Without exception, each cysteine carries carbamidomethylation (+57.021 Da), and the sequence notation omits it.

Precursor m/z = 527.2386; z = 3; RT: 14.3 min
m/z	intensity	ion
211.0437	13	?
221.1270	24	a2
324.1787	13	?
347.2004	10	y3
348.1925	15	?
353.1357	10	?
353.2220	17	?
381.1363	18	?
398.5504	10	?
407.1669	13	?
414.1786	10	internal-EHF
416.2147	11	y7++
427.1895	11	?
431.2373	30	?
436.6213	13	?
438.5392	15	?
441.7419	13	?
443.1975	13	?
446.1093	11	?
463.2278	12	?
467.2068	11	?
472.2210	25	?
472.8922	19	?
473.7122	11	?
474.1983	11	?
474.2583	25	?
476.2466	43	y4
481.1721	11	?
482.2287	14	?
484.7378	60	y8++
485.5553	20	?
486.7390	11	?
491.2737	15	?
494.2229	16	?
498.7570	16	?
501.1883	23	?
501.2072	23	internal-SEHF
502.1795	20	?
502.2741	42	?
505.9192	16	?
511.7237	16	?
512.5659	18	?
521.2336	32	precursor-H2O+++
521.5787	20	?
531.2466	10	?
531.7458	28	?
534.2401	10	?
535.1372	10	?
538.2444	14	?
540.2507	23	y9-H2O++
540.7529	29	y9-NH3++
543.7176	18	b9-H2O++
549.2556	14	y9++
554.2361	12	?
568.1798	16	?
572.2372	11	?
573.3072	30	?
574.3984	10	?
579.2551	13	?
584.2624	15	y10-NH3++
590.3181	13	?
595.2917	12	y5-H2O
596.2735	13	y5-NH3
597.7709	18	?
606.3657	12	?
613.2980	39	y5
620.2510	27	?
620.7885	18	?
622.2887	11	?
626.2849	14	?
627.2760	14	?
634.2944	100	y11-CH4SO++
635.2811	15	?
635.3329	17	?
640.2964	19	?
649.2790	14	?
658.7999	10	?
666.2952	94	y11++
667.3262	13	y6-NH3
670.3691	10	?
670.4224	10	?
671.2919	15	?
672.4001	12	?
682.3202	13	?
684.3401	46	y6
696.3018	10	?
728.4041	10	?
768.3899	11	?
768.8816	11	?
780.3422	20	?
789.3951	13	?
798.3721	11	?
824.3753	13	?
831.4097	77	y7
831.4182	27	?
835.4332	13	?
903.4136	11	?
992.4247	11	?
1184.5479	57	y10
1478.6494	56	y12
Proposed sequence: TFM(ox)SEHFAHETAR
How sure: 99%
Elemental formula: C68H98N20O22S
Monoisotopic mass: 1578.6885 Da
Mass error: +3.4 ppm
Share of listed intensity explained: 41%
Source protein: Carbonic anhydrase (BAB1_1837, Q2YLK1)
Neutral mass: 1578.694 Da

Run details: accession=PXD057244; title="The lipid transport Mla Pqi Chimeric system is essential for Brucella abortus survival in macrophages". Organism: Brucella abortus. Sample conditions: material: cell lysate; extract: Strep-tag affinity pull-down of MpcA (MagStrep XT beads). The protease used was trypsin. Instrument: timsTOF Pro.